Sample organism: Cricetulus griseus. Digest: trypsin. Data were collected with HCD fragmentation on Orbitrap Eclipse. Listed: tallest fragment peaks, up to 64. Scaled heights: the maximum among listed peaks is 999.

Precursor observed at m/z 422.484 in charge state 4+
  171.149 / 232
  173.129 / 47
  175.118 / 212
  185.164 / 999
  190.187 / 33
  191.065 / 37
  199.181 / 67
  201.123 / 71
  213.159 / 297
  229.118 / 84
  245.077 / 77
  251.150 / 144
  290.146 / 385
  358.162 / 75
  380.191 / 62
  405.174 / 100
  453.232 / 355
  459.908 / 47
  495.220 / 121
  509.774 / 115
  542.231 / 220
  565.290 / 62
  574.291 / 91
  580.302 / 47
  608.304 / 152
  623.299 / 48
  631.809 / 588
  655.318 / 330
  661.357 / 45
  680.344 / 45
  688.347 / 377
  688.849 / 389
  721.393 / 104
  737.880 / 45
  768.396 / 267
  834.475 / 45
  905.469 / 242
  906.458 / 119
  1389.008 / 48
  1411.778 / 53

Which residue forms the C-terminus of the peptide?
Arginine, symbol R.

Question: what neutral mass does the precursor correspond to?
The value is 1685.907 Da, the product of (m/z − 1.00728) and 4.

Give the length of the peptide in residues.
14 residues in total.

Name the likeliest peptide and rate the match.
LVVLDEIHLLHDDR, 0.99

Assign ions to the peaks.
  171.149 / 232 unknown
  173.129 / 47 unknown
  175.118 / 212 y1
  185.164 / 999 a2
  190.187 / 33 unknown
  191.065 / 37 unknown
  199.181 / 67 unknown
  201.123 / 71 int(LD-CO)
  213.159 / 297 b2
  229.118 / 84 int(LD)
  245.077 / 77 int(DE)
  251.150 / 144 int(IH)
  290.146 / 385 y2
  358.162 / 75 int(LDE)
  380.191 / 62 int(EIH)
  405.174 / 100 y3
  453.232 / 355 y7++
  459.908 / 47 unknown
  495.220 / 121 int(DEIH)
  509.774 / 115 y8++
  542.231 / 220 y4
  565.290 / 62 y9-H2O++
  574.291 / 91 y9++
  580.302 / 47 unknown
  608.304 / 152 unknown
  623.299 / 48 y10-NH3++
  631.809 / 588 y10++
  655.318 / 330 y5
  661.357 / 45 unknown
  680.344 / 45 unknown
  688.347 / 377 y11++
  688.849 / 389 y11++ isotope
  721.393 / 104 unknown
  737.880 / 45 y12++
  768.396 / 267 y6
  834.475 / 45 unknown
  905.469 / 242 y7
  906.458 / 119 unknown
  1389.008 / 48 unknown
  1411.778 / 53 unknown

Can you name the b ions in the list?
b2.

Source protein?
U5 small nuclear ribonucleoprotein 200 kDa helicase (Snrnp200, A0A8C2MZ99), residues 611 to 624 (not unique: other genes encoding it, 1).

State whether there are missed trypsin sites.
Zero.

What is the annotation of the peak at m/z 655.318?
The identity of the m/z 655.318 peak is y5: the last 5 residues (LHDDR), charge 1+.